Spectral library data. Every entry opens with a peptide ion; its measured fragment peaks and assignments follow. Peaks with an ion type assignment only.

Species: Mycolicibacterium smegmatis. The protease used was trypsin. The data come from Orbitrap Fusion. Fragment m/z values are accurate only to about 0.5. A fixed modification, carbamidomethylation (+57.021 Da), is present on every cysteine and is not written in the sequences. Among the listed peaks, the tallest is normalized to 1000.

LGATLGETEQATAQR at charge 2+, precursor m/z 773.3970
mz=171.1; int=205; assignment=b2,
mz=175.1; int=127; assignment=y1,
mz=242.1; int=78; assignment=b3,
mz=315.3; int=80; assignment=a4,
mz=325.2; int=280; assignment=b4-H2O,
mz=343.2; int=200; assignment=b4,
mz=438.4; int=127; assignment=b5-H2O,
mz=475.3; int=114; assignment=y4,
mz=529.2; int=88; assignment=y5-NH3,
mz=546.2; int=147; assignment=y5,
mz=674.4; int=148; assignment=y6,
mz=764.3; int=142; assignment=precursor-H2O^2,
mz=803.5; int=141; assignment=y7,
mz=904.5; int=420; assignment=y8,
mz=905.6; int=114; assignment=y8+i,
mz=1033.5; int=255; assignment=y9,
mz=1072.6; int=86; assignment=y10-H2O,
mz=1090.5; int=1000; assignment=y10,
mz=1091.6; int=186; assignment=y10+i,
mz=1203.6; int=289; assignment=y11,
mz=1204.6; int=94; assignment=y11+i
Posterior probability: 99%

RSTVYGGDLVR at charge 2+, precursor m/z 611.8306
mz=129.2; int=478; assignment=a1,
mz=157.1; int=484; assignment=y1-H2O,
mz=175.1; int=1000; assignment=y1,
mz=227.2; int=433; assignment=b2-NH3,
mz=387.3; int=669; assignment=y3,
mz=559.2; int=253; assignment=y5,
mz=603.3; int=714; assignment=precursor-H2O^2,
mz=836.3; int=610; assignment=b8,
mz=837.5; int=266; assignment=b8+i,
mz=979.6; int=317; assignment=y9,
mz=1048.6; int=261; assignment=b10,
mz=1066.5; int=279; assignment=y10
Posterior probability: 99%

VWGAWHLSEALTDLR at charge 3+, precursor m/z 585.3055
mz=159.1; int=507; assignment=W immonium,
mz=175.2; int=685; assignment=y1,
mz=258.2; int=338; assignment=a2,
mz=286.2; int=262; assignment=b2,
mz=288.2; int=1000; assignment=y2,
mz=343.2; int=314; assignment=b3,
mz=504.2; int=197; assignment=y4,
mz=735.1; int=180; assignment=y13^2,
mz=904.5; int=555; assignment=y8,
mz=905.5; int=299; assignment=y8+i,
mz=1017.6; int=420; assignment=y9,
mz=1018.6; int=216; assignment=y9+i
Posterior probability: 99%

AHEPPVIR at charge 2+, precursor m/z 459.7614
mz=157.1; int=278; assignment=y1-H2O,
mz=175.2; int=442; assignment=y1,
mz=181.1; int=184; assignment=a2,
mz=209.1; int=671; assignment=b2,
mz=338.1; int=266; assignment=b3,
mz=484.3; int=128; assignment=y4,
mz=581.4; int=1000; assignment=y5,
mz=582.5; int=173; assignment=y5+i,
mz=710.4; int=163; assignment=y6
Posterior probability: 98%

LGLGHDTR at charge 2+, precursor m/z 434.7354
mz=143.1; int=207; assignment=a2,
mz=158.0; int=40; assignment=y1-NH3,
mz=171.1; int=124; assignment=b2,
mz=175.1; int=148; assignment=y1,
mz=264.7; int=328; assignment=y4^2,
mz=276.1; int=1000; assignment=y2,
mz=293.2; int=285; assignment=y5^2,
mz=349.8; int=118; assignment=y6^2,
mz=378.2; int=212; assignment=y7^2,
mz=391.2; int=155; assignment=y3,
mz=392.2; int=36; assignment=y3+i,
mz=450.3; int=38; assignment=a5,
mz=528.3; int=108; assignment=y4,
mz=568.2; int=32; assignment=y5-NH3,
mz=585.3; int=493; assignment=y5,
mz=586.2; int=107; assignment=y5+i,
mz=698.4; int=96; assignment=y6,
mz=755.4; int=308; assignment=y7,
mz=756.4; int=90; assignment=y7+i
Posterior probability: 99%

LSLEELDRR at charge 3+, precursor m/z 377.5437
mz=157.1; int=81; assignment=y1-H2O,
mz=166.3; int=417; assignment=y2^2,
mz=173.1; int=1000; assignment=a2,
mz=175.1; int=619; assignment=y1,
mz=183.1; int=118; assignment=b2-H2O,
mz=201.2; int=336; assignment=b2,
mz=271.2; int=87; assignment=y4-H2O^2,
mz=280.2; int=138; assignment=y4^2,
mz=296.3; int=88; assignment=b3-H2O,
mz=314.2; int=172; assignment=b3,
mz=331.2; int=183; assignment=y2,
mz=344.7; int=114; assignment=y5^2,
mz=409.5; int=138; assignment=y6^2,
mz=429.3; int=142; assignment=y3-NH3,
mz=465.9; int=225; assignment=y7^2,
mz=509.6; int=453; assignment=y8^2,
mz=671.4; int=141; assignment=y5-NH3,
mz=800.4; int=214; assignment=b7,
mz=801.3; int=96; assignment=b7+i
Posterior probability: 99%